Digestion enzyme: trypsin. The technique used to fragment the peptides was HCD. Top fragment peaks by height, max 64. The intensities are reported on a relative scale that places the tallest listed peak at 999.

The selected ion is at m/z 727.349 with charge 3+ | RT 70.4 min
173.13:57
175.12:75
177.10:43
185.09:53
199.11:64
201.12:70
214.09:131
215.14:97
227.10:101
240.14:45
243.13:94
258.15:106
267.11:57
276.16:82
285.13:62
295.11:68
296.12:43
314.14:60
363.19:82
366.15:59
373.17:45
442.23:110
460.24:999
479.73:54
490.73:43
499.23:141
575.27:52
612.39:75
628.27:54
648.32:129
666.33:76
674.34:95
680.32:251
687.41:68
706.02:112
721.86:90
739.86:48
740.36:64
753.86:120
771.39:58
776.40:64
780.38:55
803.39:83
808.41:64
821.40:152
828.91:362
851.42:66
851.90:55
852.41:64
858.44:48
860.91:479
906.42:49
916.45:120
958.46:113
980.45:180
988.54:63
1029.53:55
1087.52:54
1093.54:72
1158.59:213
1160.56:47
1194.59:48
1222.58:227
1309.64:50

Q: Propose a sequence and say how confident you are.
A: {"VREFTM[Oxidation]AEIEHFVDPSEK": "99%"}

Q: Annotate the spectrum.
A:
* 276.16 = y2+
* 363.19 = y3+
* 460.24 = y4+
* 575.27 = y5+
* 674.34 = y6+
* 821.40 = y7+
* 958.46 = y8+
* 479.73 = y8++
* 1087.52 = y9+
* 780.38 = b6+
* 851.42 = b7+
* 980.45 = b8+
* 490.73 = b8++
* 1093.54 = b9+
* 1222.58 = b10+
* 680.32 = b11++
* 753.86 = b12++
* 803.39 = b13++
* 860.91 = b14++
* 258.15 = y2-H2O+
* 442.23 = y4-H2O+
* 916.45 = b8-CH4SO+
* 1029.53 = b9-CH4SO+
* 851.90 = b14-H2O++
* 1194.59 = a10+
* 706.02 = p-CH4SO+++
* 185.09 = internal PS
* 215.14 = internal EI-CO
* 243.13 = internal EI
* 267.11 = internal EH
* 285.13 = internal HF
* 296.12 = internal PSE-H2O
* 314.14 = internal PSE
* 499.23 = internal HFVD
* 852.41 = b14-H2O++ iso1

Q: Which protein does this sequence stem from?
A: Glycine--tRNA ligase (GARS1, P41250), residues 343 to 360.

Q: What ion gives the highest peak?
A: m/z 460.24 is assigned as y4+, that is, the last 4 residues (PSEK), charge 1+.